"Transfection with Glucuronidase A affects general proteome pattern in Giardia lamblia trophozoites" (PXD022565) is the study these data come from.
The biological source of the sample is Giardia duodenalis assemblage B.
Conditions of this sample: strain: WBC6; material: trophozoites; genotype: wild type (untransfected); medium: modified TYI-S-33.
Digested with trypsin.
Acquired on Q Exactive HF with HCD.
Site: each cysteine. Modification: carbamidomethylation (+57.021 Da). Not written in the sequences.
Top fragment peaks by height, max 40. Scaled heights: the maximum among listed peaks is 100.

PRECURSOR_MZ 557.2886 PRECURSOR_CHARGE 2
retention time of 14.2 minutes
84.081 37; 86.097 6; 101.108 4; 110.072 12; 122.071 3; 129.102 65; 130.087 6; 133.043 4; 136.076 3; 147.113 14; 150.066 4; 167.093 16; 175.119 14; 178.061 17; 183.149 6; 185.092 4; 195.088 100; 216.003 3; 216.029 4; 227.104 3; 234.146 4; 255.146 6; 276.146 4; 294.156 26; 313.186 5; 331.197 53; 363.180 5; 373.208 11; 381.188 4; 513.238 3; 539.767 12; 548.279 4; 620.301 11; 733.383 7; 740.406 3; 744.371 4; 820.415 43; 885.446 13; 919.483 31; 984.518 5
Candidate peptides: {"GHVSLSTQER": "99%"}
Modified residues: none
Calculated monoisotopic mass: 1112.5574 Da
Precursor error: +4.7 ppm
Intensity explained: 49%
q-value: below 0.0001
Taxon: Giardia duodenalis
Ions assigned: b2 (195.088), y7 (820.415), y8 (919.483), b3 (294.156), a2 (167.093), y1 (175.119), immonium H (110.072), y5 (620.301), y6 (733.383), immonium L/I (86.097), b4-18 (363.180), b3-18 (276.146), p-18^2+ (548.279), b4 (381.188)
Looks chimeric with: KVFVEHPEK, charge 2, m/z 556.81; its peaks: y1 (147.113), y3 (373.208), b6 (740.406), y7 (885.446), y8 (984.518)